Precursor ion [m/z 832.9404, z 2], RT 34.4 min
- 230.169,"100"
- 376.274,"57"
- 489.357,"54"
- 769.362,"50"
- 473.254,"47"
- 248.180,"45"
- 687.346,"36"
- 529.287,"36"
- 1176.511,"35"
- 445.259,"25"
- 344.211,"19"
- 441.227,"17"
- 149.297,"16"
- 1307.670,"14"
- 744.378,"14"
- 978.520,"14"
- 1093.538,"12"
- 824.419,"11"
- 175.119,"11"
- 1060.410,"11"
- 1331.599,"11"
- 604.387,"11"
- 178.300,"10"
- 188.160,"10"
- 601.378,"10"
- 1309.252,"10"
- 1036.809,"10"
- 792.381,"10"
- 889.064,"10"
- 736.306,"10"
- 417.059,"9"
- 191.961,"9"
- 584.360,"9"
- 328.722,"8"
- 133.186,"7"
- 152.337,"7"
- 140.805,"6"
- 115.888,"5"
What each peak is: 376.274 -> y1 | 489.357 -> y2 | 604.387 -> y3 | 978.520 -> y7 | 1093.538 -> y8 | 344.211 -> b1 | 473.254 -> b2 | 687.346 -> b4 | 744.378 -> b5 | 1176.511 -> b9 | 445.259 -> a2 | 824.419 -> parent-NH3 2+ | 230.169 -> cleaved tag
Proposed peptide: [TMT6plex]-NEVN[Deamidated]GTSEDIK[TMT6plex] [confident, 99%]
Mods: a TMT 6/10/11-plex tag on the N-terminus, deamidation on N4 and a TMT 6/10/11-plex tag on K11
Chemical formula: C64[13C]8H119N15[15N]2O27
Calculated monoisotopic mass: 1663.8670 Da
Share of listed intensity explained: 55%
Bonds covered: 8 of 10
Precursor neutral mass: 1663.866 Da
Order not fixed by the main ion series: T6-E8

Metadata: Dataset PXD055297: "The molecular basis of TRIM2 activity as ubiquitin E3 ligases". Species in the dataset: Homo sapiens and Mus musculus. Experimental condition: method: TMT isobaric labelling, high pH reversed-phase fractionation, nanoLC-MS/MS DDA; fraction: fraction 3. Protease used: trypsin. Precursor fragmentation: HCD.